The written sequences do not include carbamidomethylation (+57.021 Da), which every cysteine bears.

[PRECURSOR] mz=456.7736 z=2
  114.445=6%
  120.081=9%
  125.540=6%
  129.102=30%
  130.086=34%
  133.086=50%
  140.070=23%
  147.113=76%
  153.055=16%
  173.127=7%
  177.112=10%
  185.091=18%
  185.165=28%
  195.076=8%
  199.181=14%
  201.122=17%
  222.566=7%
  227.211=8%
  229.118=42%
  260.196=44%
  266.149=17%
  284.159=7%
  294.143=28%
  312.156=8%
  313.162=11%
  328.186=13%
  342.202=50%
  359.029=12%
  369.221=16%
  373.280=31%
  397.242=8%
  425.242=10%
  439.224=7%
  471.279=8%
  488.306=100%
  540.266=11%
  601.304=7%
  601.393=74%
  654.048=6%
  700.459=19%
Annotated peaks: y1+ +K 147.113, y2+ +I 260.196, y3+ +L 373.280, y4+ +D 488.306, y5+ +I 601.393, y6+ +V 700.459, b3+ +(pyro)-QTV 312.156, b4+ +I 425.242, b5+ +D 540.266, y1-H2O+ 129.102, y1-NH3+ 130.086, y4-NH3+ 471.279, b2-H2O+ 195.076, b3-H2O+ 294.143, a2+ 185.091, a3+ 284.159, a4+ 397.242, TV-CO internal 173.127, TV internal 201.122, ID internal 229.118, VID internal 328.186, IDL internal 342.202
Candidates:
  (pyro)-QTVIDLIK	99%
Mods: cyclisation to pyroglutamate on the N-terminus | Chemical formula: C42H73N9O13 | Theoretical neutral mass: 911.5328 Da | Error: -0.1 ppm | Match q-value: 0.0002 | Neutral mass: 911.533 Da | Order not fixed by the main ion series: Q1-T2

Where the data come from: Protease for the digest: trypsin. Mass spectrometer Q Exactive, fragmentation HCD.